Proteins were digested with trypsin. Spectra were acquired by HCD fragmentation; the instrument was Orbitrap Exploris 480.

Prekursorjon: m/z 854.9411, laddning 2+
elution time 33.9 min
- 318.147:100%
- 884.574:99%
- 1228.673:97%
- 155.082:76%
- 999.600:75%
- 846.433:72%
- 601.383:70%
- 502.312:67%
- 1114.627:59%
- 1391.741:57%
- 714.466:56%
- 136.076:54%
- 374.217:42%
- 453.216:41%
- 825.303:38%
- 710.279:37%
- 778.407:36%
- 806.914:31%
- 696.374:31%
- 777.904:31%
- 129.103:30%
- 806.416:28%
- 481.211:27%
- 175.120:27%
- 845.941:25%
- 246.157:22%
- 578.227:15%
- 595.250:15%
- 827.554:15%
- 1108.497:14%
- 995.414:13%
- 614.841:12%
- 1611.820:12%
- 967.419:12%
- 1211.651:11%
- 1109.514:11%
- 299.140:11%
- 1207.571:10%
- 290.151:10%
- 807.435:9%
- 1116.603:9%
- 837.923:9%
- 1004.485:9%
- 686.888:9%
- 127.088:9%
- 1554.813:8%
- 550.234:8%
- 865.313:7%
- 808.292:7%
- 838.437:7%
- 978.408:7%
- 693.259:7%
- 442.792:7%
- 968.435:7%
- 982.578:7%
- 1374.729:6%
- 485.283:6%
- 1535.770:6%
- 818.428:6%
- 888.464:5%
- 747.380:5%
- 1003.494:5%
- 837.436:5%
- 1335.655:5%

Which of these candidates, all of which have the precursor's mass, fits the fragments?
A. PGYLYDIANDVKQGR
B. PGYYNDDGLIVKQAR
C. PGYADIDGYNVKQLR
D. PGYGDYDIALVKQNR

B fits best. The counts of b and y ions that match are 9 for A, 29 for B, 9 for C and 9 for D.

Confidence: 99%
Interpreted peaks: 127.088 (a2), 136.076 (imm Y), 155.082 (b2), 175.120 (y1), 246.157 (y2), 290.151 (a3), 318.147 (b3), 374.217 (y3), 442.792 (y8^2), 453.216 (a4), 481.211 (b4), 485.283 (y4-17), 502.312 (y4), 578.227 (b5-17), 595.250 (b5), 601.383 (y5), 614.841 (y11^2), 693.259 (b6-17), 696.374 (y12^2), 710.279 (b6), 714.466 (y6), 777.904 (y13^2), 778.407 (y13^2 iso1), 806.416 (y14^2), 806.914 (y14^2 iso1), 808.292 (b7-17), 825.303 (b7), 827.554 (y7), 845.941 (parent-18^2), 846.433 (parent-17^2), 865.313 (b8-17), 884.574 (y8), 967.419 (a9), 982.578 (y9-17), 995.414 (b9), 999.600 (y9), 1108.497 (b10), 1114.627 (y10), 1207.571 (b11), 1211.651 (y11-17), 1228.673 (y11), 1335.655 (b12), 1391.741 (y12), 1554.813 (y13), 1611.820 (y14)